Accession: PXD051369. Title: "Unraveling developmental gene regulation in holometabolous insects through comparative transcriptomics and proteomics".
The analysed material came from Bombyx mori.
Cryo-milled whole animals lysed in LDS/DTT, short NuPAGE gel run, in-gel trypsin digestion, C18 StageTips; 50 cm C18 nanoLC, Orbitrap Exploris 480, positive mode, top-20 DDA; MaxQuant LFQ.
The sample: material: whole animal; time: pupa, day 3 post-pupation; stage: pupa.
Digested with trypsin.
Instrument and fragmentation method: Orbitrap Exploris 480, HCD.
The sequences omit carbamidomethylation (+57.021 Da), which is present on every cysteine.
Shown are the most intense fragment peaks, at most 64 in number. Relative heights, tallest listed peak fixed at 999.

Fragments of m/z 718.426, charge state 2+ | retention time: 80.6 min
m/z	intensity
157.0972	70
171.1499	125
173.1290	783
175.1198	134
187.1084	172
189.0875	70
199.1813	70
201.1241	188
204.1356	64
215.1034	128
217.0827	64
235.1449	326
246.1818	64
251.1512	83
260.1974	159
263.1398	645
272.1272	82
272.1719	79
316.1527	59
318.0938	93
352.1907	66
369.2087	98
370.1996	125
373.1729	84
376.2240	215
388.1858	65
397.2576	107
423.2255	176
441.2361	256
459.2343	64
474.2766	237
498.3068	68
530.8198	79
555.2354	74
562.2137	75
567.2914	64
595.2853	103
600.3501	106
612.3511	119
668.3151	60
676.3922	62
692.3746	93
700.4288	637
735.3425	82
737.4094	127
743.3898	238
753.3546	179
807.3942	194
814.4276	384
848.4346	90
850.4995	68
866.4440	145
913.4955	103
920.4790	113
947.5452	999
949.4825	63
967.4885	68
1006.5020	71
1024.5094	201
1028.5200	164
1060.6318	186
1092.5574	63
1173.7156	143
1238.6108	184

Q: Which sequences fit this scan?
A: YVILPLHSQIPR
Match confidence: 99%

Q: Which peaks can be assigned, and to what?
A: y1 at 175.1198, a2 at 235.1449, b2 at 263.1398, y2 at 272.1719, y6^2 at 369.2087, b3 at 376.2240, y8^2 at 474.2766, y9^2 at 530.8198, y5 at 600.3501, y6 at 737.4094, y7 at 850.4995, y8 at 947.5452, y9 at 1060.6318, y10 at 1173.7156

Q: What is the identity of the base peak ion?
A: Assignment for m/z 947.5452: y8, i.e. the last 8 residues (PLHSQIPR), charge 1+.

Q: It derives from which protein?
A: RNA helicase (100101216, A5JPM0), residues 688 to 699.

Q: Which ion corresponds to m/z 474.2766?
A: The ion at m/z 474.2766 is y8^2, corresponding to the last 8 residues (PLHSQIPR), charge 2+.